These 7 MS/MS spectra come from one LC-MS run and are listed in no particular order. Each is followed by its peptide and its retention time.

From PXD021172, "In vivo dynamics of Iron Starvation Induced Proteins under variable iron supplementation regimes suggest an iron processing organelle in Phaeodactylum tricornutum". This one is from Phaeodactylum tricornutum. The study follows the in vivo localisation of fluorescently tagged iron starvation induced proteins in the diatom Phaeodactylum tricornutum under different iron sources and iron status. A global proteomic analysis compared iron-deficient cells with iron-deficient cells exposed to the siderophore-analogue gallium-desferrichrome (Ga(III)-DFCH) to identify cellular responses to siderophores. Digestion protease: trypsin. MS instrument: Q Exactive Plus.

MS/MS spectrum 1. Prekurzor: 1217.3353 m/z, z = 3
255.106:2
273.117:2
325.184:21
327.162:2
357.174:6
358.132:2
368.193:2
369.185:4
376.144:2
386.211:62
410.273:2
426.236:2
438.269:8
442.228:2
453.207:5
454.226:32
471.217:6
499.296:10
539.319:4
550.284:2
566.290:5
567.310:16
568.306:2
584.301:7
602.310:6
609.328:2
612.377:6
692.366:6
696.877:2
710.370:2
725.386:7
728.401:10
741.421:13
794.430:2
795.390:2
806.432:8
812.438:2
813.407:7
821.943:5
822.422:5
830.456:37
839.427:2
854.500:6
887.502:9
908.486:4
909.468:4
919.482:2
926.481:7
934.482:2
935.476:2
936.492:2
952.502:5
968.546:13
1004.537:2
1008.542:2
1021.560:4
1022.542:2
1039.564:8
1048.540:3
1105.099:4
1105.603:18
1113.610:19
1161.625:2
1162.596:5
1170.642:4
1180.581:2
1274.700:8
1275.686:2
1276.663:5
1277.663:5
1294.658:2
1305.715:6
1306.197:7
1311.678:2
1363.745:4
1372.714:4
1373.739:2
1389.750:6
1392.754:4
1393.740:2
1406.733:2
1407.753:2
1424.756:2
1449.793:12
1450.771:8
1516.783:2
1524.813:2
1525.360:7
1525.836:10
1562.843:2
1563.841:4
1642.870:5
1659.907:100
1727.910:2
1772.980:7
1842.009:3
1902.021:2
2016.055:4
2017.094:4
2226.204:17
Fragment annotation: 386.211 y3 | 499.296 y4 | 612.377 y5 | 741.421 y6 | 854.500 y7 | 968.546 y8 | 1105.603 y9 | 1305.715 y11 | 1392.754 y12 | 696.877 y12(2+) | 1449.793 y13 | 725.386 y13(2+) | 1562.843 y14 | 1659.907 y15 | 830.456 y15(2+) | 1772.980 y16 | 1902.021 y17 | 2016.055 y18 | 1008.542 y18(2+) | 2226.204 y20 | 1113.610 y20(2+) | 1306.197 y24(2+) | 1524.813 y28(2+) | 602.310 b7 | 812.438 b9 | 926.481 b10 | 1039.564 b11 | 1311.678 b14 | 1424.756 b15 | 369.185 y3-17 | 1642.870 y15-17 | 821.943 y15-17(2+) | 1105.099 y20-17(2+) | 1161.625 y21-17(2+) | 584.301 b7-18 | 794.430 b9-18 | 908.486 b10-18 | 909.468 b10-17 | 1021.560 b11-18 | 1022.542 b11-17 | 1294.658 b14-17 | 1406.733 b15-18 | 1407.753 b15-17 | 1389.750 b28-18(2+) | 255.106 int. GNT-18 | 273.117 int. GNT | 325.184 int. PLN | 357.174 int. LNE | 438.269 int. PLNI | 442.228 int. PLGSS | 454.226 int. PLNE | 567.310 int. PLNEI | 609.328 int. PLNIGN | 1563.841 y14+i
Proposed sequence: ILSGSGSPLNIGNTLPLNEIPLGSSIHNIELIPNR
Conf.: 0.99
RT (min): 79.2

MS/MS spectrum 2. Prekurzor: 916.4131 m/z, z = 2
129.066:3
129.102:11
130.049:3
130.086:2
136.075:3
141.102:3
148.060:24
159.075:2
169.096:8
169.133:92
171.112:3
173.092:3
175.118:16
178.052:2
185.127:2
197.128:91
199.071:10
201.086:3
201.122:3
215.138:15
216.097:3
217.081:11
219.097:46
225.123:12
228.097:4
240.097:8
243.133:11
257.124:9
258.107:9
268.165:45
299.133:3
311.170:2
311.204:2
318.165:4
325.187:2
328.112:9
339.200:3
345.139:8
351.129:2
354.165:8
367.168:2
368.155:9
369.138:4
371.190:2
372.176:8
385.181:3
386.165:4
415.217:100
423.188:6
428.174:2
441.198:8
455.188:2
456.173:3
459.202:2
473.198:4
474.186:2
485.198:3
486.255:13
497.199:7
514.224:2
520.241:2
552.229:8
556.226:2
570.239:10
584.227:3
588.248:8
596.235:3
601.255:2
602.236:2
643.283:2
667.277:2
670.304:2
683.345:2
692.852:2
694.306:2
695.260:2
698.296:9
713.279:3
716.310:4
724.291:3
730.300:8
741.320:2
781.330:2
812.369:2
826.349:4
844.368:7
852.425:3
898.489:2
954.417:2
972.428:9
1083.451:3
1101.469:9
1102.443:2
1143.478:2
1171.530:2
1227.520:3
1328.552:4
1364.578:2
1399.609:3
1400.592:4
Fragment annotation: 148.060 y1 | 219.097 y2 | 318.165 y3 | 415.217 y4 | 486.255 y5 | 243.133 b2 | 372.176 b3 | 588.248 b5 | 716.310 b6 | 844.368 b7 | 972.428 b8 | 1101.469 b9 | 130.049 y1-18 | 201.086 y2-18 | 225.123 b2-18 | 354.165 b3-18 | 441.198 b4-18 | 570.239 b5-18 | 698.296 b6-18 | 826.349 b7-18 | 954.417 b8-18 | 1083.451 b9-18 | 1227.520 b11-18 | 1328.552 b12-18 | 215.138 a2 | 268.165 int. APV | 339.200 int. APVA | 345.139 int. SEQ | 368.155 int. EQQ-18 | 385.181 int. QQQ | 386.165 int. EQQ | 473.198 int. SEQQ | 514.224 int. EQQQ
Proposed sequence: ELESEQQQESGTAPVAE
Conf.: 0.99
RT (min): 32.6

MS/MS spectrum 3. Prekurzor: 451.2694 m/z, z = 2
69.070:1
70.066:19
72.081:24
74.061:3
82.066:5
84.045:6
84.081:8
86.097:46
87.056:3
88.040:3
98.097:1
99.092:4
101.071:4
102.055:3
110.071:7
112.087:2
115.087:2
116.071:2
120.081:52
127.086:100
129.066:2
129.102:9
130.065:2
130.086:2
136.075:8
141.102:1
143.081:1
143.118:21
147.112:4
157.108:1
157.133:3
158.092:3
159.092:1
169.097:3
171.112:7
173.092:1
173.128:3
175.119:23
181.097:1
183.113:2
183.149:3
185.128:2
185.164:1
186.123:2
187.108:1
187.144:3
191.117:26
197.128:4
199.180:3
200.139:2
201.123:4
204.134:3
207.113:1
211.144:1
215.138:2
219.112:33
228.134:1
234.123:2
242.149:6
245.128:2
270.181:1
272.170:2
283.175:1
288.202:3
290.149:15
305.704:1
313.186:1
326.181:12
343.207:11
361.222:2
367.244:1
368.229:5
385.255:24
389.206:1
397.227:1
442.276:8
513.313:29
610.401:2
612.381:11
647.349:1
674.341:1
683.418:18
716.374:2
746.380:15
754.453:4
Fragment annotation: 175.119 y1 | 343.207 y3 | 442.276 y4 | 513.313 y5 | 612.381 y6 | 683.418 y7 | 754.453 y8 | 219.112 b2 | 290.149 b3 | 157.108 y1-18 | 158.092 y1-17 | 326.181 y3-17 | 191.117 a2 | 115.087 int. AA-28 | 141.102 int. PA-28 | 143.081 int. AA | 143.118 int. AV-28 | 169.097 int. PA | 171.112 int. AV | 197.128 int. VP | 242.149 int. AAV | 270.181 int. VAV | 313.186 int. AAVA | 70.066 immonium P | 72.081 immonium V | 112.087 immonium R-17 | 120.081 immonium F
Proposed sequence: FAAVAVPAR
Conf.: 0.90
RT (min): 31.2

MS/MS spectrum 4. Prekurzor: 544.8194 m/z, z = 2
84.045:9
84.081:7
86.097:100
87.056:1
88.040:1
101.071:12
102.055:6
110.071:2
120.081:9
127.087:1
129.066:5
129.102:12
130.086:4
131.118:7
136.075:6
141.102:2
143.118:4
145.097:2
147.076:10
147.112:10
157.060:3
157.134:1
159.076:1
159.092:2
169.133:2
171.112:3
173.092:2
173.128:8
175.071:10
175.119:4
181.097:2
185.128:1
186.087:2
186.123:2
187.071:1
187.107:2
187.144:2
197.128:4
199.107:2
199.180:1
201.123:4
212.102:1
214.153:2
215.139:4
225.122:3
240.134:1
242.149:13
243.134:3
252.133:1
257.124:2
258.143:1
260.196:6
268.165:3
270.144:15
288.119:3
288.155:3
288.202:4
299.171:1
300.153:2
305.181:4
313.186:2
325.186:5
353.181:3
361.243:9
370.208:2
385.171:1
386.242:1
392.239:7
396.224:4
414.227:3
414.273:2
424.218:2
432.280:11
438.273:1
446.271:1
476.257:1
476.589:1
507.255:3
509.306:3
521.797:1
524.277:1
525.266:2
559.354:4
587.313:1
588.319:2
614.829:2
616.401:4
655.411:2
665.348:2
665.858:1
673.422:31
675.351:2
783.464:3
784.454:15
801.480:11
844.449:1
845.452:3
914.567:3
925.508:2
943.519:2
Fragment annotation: 147.112 y1 | 260.196 y2 | 361.243 y3 | 432.280 y4 | 616.401 y6 | 673.422 y7 | 801.480 y8 | 914.567 y9 | 175.071 b2 | 288.155 b3 | 129.102 y1-18 | 130.086 y1-17 | 414.273 y4-18 | 655.411 y7-18 | 783.464 y8-18 | 784.454 y8-17 | 392.239 y8-18(2+) | 157.060 b2-18 | 270.144 b3-18 | 147.076 a2 | 129.066 int. GA | 145.097 int. AT-28 | 157.134 int. AI-28 | 173.092 int. AT | 173.128 int. SL-28 | 185.128 int. AI | 186.087 int. QG | 187.144 int. TL-28 | 197.128 int. TL-18 | 201.123 int. SL | 214.153 int. LQ-28 | 215.139 int. TL | 242.149 int. LQ | 257.124 int. QGA | 299.171 int. LQG | 313.186 int. GAIA | 370.208 int. LQGA | 84.045 immonium Q-17 | 84.081 immonium K-17 | 86.097 immonium L/I | 101.071 immonium Q
Proposed sequence: SSLQGAIATLK
Conf.: 0.99
RT (min): 40.4

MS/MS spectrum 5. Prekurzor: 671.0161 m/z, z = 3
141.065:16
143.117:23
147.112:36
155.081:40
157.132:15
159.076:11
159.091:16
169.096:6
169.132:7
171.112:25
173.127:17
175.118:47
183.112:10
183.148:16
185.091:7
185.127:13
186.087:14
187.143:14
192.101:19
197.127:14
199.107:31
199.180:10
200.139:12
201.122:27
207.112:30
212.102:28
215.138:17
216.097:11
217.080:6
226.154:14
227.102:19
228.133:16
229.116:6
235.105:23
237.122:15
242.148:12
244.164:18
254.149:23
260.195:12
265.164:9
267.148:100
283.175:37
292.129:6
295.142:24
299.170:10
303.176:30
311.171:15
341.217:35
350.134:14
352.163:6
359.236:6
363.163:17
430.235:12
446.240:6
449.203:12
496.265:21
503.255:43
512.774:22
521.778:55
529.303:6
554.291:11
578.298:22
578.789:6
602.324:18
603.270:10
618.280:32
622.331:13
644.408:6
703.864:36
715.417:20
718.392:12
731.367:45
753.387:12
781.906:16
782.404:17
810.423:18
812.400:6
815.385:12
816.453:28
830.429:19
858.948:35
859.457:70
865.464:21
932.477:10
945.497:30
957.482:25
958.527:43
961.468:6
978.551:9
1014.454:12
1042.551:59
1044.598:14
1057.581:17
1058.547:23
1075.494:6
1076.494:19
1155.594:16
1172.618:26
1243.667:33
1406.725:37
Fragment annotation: 175.118 y1 | 303.176 y2 | 503.255 y4 | 618.280 y5 | 731.367 y6 | 859.457 y7 | 430.235 y7(2+) | 958.527 y8 | 1057.581 y9 | 529.303 y9(2+) | 1172.618 y10 | 1243.667 y11 | 622.331 y11(2+) | 1406.725 y12 | 703.864 y12(2+) | 753.387 y13(2+) | 781.906 y14(2+) | 830.429 y15(2+) | 858.948 y16(2+) | 932.477 y17(2+) | 295.142 b2 | 352.163 b3 | 1155.594 y10-17 | 578.298 y10-17(2+) | 267.148 a2 | 212.102 int. GPG | 254.149 int. PGV | 311.171 int. GPGV | 350.134 int. YAD | 449.203 int. VYAD | 603.270 int. PGVYAD | 782.404 y14(2+)+i
Proposed sequence: FFGPGVYADVVKIDAEQR
Conf.: 0.99
RT (min): 58.5

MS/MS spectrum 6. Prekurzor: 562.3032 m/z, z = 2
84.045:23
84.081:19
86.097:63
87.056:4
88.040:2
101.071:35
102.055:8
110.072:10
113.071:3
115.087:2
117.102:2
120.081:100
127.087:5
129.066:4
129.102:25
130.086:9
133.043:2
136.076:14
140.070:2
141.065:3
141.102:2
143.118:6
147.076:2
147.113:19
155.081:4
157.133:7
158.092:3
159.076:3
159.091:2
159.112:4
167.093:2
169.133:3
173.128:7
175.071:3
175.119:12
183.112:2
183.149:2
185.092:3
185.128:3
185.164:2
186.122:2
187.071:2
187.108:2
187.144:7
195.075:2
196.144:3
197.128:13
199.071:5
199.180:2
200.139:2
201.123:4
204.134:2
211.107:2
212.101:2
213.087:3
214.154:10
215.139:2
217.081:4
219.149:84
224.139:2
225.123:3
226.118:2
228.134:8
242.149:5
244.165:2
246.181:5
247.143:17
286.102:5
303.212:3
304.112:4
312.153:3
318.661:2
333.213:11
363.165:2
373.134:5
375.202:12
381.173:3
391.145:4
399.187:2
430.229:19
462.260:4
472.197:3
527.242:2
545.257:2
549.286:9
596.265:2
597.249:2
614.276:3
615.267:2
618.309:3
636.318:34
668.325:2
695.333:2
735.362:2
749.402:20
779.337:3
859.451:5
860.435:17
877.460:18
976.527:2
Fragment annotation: 147.113 y1 | 246.181 y2 | 333.213 y3 | 549.286 y5 | 636.318 y6 | 318.661 y6(2+) | 749.402 y7 | 877.460 y8 | 976.527 y9 | 247.143 b2 | 375.202 b3 | 129.102 y1-18 | 130.086 y1-17 | 618.309 y6-18 | 859.451 y8-18 | 860.435 y8-17 | 430.229 y8-18(2+) | 219.149 a2 | 147.076 int. SS-28 | 159.112 int. SV-28 | 173.128 int. IS-28 | 175.071 int. SS | 183.112 int. IS-18 | 187.108 int. SV | 199.071 int. SE-18 | 200.139 int. VQ-28 | 201.123 int. IS | 214.154 int. QI-28 | 217.081 int. SE | 228.134 int. VQ | 242.149 int. QI | 286.102 int. SSE-18 | 304.112 int. SSE | 391.145 int. SSES | 84.045 immonium E-18 | 84.081 immonium K-17 | 86.097 immonium L/I | 101.071 immonium Q | 102.055 immonium E | 120.081 immonium F
Proposed sequence: FVQISSESVK
Conf.: 0.99
RT (min): 30.2

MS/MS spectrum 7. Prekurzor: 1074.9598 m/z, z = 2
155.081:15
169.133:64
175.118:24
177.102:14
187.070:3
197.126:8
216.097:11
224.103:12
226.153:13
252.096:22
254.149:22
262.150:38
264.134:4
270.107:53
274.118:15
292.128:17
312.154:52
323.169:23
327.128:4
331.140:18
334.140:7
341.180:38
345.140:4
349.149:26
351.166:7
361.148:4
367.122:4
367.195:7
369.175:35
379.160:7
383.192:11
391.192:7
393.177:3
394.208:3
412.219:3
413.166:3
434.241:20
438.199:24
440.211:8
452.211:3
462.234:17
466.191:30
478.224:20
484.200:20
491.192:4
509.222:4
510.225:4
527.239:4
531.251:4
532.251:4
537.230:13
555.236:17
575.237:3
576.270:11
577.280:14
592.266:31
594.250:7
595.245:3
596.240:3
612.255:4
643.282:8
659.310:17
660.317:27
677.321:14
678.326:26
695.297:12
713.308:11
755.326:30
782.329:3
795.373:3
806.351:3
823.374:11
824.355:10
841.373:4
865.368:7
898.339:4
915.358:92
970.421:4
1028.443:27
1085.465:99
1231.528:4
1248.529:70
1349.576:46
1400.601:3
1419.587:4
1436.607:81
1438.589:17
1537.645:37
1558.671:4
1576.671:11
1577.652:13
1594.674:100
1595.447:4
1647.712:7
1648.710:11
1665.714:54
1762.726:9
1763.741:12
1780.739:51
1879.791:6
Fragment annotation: 175.118 y1 | 262.150 y2 | 391.192 y3 | 478.224 y4 | 592.266 y5 | 755.326 y6 | 915.358 y7 | 1028.443 y8 | 1085.465 y9 | 1248.529 y10 | 1349.576 y11 | 1436.607 y12 | 1537.645 y13 | 1594.674 y14 | 1665.714 y15 | 1780.739 y16 | 1879.791 y17 | 270.107 b3 | 369.175 b4 | 484.200 b5 | 555.236 b6 | 612.255 b7 | 713.308 b8 | 575.237 y5-17 | 898.339 y7-17 | 1419.587 y12-17 | 1576.671 y14-18 | 1577.652 y14-17 | 1647.712 y15-18 | 824.355 y15-18(2+) | 1762.726 y16-18 | 252.096 b3-18 | 351.166 b4-18 | 466.191 b5-18 | 537.230 b6-18 | 594.250 b7-18 | 695.297 b8-18 | 782.329 b9-18 | 341.180 a4 | 155.081 int. GP | 169.133 int. PV-28 | 187.070 int. DA | 197.126 int. PV | 254.149 int. GPV | 312.154 int. PVD | 331.140 int. GIC[Carbamidomethyl] | 345.140 int. DAGT | 383.192 int. PVDA | 440.211 int. PVDAG | 1648.710 y15-18+i | 1763.741 y16-18+i
Proposed sequence: DGPVDAGTSTYGIC[Carbamidomethyl]YNSESR
Conf.: 0.99
RT (min): 45.2